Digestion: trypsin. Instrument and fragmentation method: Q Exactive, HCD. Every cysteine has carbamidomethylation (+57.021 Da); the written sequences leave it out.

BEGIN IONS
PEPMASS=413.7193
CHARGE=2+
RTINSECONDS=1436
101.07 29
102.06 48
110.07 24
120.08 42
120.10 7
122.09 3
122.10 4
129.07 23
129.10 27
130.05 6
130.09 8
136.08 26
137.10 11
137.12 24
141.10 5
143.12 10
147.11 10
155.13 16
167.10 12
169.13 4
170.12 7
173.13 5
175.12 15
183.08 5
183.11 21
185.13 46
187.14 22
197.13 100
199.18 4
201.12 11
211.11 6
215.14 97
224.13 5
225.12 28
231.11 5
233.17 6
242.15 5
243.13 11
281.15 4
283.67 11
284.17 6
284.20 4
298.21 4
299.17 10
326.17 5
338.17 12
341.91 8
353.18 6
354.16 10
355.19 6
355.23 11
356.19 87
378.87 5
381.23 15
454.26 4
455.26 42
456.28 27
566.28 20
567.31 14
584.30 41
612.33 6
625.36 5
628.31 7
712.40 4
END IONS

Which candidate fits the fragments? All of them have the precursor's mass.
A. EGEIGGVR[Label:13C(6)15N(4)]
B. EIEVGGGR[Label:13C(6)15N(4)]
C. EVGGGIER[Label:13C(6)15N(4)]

The answer is B, EIEVGGGR[Label:13C(6)15N(4)]. Matches (b and y ions) = 2 for A, 7 for B and 1 for C.

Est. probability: 0.99
Peak annotations:
102.06: a1
185.13: y1
215.14: a2
225.12: b2-H2O
242.15: y2
243.13: b2
299.17: y3
354.16: b3-H2O
356.19: y4
455.26: y5
584.30: y6